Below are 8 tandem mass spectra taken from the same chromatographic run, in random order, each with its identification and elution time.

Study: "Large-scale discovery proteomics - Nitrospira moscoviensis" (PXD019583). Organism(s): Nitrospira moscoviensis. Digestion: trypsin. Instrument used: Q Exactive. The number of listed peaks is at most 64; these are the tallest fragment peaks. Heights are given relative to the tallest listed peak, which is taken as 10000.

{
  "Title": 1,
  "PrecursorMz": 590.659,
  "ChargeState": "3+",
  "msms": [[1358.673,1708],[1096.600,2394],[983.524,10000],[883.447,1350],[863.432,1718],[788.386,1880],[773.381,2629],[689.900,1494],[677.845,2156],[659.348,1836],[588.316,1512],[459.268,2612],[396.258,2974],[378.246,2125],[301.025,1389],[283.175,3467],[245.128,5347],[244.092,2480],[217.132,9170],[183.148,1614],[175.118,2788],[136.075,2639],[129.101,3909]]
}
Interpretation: FPFPGKLPLNAEVANR, 99%
Fragment assignments: 175.118 y1, 217.132 a2, 245.128 b2, 283.175 internal-PGK, 396.258 internal-PGKL, 459.268 y4, 588.316 y5, 659.348 y6, 689.900 y13^2+, 773.381 y7, 983.524 y9, 1096.600 y10
RT: 70.5 min

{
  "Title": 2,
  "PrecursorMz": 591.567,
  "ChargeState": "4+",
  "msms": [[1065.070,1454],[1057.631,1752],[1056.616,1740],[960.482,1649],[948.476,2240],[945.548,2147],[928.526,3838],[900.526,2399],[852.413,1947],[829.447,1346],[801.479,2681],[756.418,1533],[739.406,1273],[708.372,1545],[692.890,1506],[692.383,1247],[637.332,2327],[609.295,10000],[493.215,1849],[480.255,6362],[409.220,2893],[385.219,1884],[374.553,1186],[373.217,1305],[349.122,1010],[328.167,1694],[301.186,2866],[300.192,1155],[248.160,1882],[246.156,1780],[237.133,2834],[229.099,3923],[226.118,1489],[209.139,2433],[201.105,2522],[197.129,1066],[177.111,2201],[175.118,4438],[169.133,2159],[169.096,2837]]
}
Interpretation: LDRLPSFVKPMVQGSVEAYAR, 99%
Fragment assignments: 175.118 y1, 201.105 internal-PM-CO, 229.099 internal-PM, 246.156 y2, 328.167 internal-PMV, 385.219 b3, 409.220 y3, 480.255 y4, 609.295 y5, 692.383 b12^2+, 692.890 b12^2+ M+1, 708.372 y6, 756.418 b13^2+, 829.447 b7, 852.413 y8, 900.526 a8, 928.526 b8, 1056.616 b9
RT: 73.3 min

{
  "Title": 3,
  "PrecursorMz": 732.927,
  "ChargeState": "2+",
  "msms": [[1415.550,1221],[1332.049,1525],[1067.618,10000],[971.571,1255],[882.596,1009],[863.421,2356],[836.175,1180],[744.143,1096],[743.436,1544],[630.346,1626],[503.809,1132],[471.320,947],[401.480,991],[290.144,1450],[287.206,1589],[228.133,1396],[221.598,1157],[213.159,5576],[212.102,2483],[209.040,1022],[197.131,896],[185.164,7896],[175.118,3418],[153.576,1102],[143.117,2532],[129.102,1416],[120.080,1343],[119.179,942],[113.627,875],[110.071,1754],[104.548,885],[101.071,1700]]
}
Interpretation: LVGQPNLLIQVDR, 99%
Fragment assignments: 101.071 Imm-Q, 175.118 y1, 185.164 a2, 212.102 internal-PN, 213.159 b2, 228.133 internal-NL, 290.144 y2, 743.436 y6, 1067.618 y9
RT: 66.0 min

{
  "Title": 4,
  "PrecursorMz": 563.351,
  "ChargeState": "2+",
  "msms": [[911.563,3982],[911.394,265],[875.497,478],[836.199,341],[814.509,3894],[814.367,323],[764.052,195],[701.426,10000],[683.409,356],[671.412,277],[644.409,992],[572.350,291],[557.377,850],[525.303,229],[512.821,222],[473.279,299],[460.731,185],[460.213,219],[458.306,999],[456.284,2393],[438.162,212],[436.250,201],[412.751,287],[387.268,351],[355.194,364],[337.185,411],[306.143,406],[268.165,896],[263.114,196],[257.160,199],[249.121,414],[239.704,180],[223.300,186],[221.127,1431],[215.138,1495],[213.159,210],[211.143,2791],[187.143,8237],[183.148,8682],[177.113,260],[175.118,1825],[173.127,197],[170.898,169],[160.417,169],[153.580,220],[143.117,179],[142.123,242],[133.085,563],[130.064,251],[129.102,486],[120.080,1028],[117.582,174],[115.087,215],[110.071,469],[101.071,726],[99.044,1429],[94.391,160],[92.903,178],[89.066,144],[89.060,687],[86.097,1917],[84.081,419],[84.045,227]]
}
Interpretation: TLPLGSVALVR, 99%
Fragment assignments: 86.097 Imm-L/I, 175.118 y1, 183.148 internal-LP-CO, 187.143 a2, 211.143 internal-LP, 213.159 internal-LV, 215.138 b2, 257.160 y2-NH3, 268.165 internal-PLG, 355.194 internal-PLGS, 387.268 y3, 456.284 y9^2+, 458.306 y4, 512.821 y10^2+, 525.303 internal-PLGSVA, 557.377 y5, 644.409 y6, 683.409 y7-H2O, 701.426 y7, 814.509 y8, 911.563 y9
Probably co-isolated: TFGFVVVAQR [z=2] - 249.121 b2, 306.143 b3, 473.279 y4, 572.350 y5, 671.412 y6
RT: 60.7 min

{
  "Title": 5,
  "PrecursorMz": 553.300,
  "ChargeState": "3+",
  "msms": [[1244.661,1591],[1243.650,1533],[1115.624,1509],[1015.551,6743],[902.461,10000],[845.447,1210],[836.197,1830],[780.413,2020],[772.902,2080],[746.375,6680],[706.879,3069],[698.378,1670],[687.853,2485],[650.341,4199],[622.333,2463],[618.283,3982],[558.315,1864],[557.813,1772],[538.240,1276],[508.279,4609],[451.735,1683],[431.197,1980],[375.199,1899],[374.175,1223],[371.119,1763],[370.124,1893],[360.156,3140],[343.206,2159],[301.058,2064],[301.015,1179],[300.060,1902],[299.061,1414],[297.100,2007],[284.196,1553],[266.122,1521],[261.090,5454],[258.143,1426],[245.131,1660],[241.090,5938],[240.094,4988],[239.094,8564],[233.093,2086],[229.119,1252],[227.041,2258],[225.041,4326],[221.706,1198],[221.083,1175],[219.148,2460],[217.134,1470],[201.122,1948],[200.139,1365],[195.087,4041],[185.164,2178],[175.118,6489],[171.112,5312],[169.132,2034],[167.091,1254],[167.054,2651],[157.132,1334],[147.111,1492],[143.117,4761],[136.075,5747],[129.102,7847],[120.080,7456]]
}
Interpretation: LGLMEVLGVKNEAER, 99%
Fragment assignments: 143.117 a2, 171.112 b2, 175.118 y1, 284.196 b3, 360.156 internal-MEV, 374.175 internal-LME, 375.199 y3, 431.197 internal-GLME, 451.735 y8^2+, 508.279 y9^2+, 557.813 y10^2+, 558.315 y10^2+ M+1, 618.283 y5, 622.333 y11^2+, 687.853 y12^2+, 746.375 y6, 772.902 y14^2+, 845.447 y7, 902.461 y8, 1015.551 y9, 1243.650 y11, 1244.661 y11 M+1
RT: 69.0 min

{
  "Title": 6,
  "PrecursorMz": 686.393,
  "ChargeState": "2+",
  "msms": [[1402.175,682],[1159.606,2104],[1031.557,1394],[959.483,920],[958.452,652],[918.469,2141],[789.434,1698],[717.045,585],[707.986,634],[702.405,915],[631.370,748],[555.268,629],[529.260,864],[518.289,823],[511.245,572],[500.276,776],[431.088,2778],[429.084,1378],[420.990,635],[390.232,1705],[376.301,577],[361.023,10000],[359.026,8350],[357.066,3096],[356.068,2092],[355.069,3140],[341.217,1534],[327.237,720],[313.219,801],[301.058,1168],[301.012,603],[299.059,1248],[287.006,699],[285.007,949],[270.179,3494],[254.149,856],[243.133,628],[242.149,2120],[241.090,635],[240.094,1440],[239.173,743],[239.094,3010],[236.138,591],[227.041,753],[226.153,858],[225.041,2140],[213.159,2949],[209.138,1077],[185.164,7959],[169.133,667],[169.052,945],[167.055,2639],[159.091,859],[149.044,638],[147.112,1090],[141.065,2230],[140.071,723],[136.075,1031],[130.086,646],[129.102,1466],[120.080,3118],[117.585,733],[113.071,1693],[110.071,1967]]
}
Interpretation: VIGAIESALQTAAK, 99%
Fragment assignments: 129.102 y1-H2O, 130.086 y1-NH3, 147.112 y1, 185.164 a2, 213.159 b2, 242.149 internal-IGA, 270.179 b3, 313.219 a4, 341.217 b4, 390.232 y4, 500.276 y5-H2O, 518.289 y5, 631.370 y6, 702.405 y7, 789.434 y8, 918.469 y9, 1031.557 y10, 1159.606 y12
RT: 67.9 min

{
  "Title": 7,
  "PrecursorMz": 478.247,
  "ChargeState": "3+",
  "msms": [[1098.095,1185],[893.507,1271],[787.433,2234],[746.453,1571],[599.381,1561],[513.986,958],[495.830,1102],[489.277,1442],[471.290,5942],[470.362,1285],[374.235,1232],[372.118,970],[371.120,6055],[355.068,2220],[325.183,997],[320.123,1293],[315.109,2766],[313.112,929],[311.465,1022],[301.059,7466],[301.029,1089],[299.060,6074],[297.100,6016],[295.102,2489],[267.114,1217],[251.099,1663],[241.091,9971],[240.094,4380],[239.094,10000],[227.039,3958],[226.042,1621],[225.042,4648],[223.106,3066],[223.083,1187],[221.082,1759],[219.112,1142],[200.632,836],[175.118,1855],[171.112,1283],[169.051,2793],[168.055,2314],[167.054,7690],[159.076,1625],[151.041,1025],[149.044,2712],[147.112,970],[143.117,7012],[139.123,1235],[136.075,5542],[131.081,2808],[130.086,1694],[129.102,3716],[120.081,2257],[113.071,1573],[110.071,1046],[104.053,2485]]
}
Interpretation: ASSYMFFKPNLK, 99%
Fragment assignments: 104.053 Imm-M, 120.081 Imm-F, 129.102 y1-H2O, 130.086 y1-NH3, 131.081 a2, 136.075 Imm-Y, 147.112 y1, 159.076 b2, 374.235 y3, 471.290 y4, 599.381 y5, 746.453 y6, 893.507 y7
RT: 56.0 min

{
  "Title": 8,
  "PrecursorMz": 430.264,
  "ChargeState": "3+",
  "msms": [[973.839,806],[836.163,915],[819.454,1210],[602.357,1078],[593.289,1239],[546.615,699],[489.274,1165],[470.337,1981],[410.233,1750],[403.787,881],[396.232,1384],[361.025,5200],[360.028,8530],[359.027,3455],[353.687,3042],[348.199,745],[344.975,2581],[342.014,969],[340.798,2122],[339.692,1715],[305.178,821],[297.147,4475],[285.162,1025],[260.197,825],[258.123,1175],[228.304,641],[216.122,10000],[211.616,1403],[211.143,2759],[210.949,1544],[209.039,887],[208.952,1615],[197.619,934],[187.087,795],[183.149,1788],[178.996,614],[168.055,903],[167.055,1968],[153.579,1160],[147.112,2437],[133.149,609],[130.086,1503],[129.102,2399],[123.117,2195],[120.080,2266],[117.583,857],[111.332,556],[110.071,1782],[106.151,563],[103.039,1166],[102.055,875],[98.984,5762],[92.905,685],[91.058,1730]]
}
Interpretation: RQHGNLLPLLK, 99%
Fragment assignments: 110.071 Imm-H, 129.102 y1-H2O, 130.086 y1-NH3, 147.112 y1, 211.616 b3^2+, 260.197 y2, 285.162 b2, 297.147 b5^2+, 353.687 b6^2+, 410.233 b7^2+, 470.337 y4, 593.289 b5, 819.454 b7
RT: 39.5 min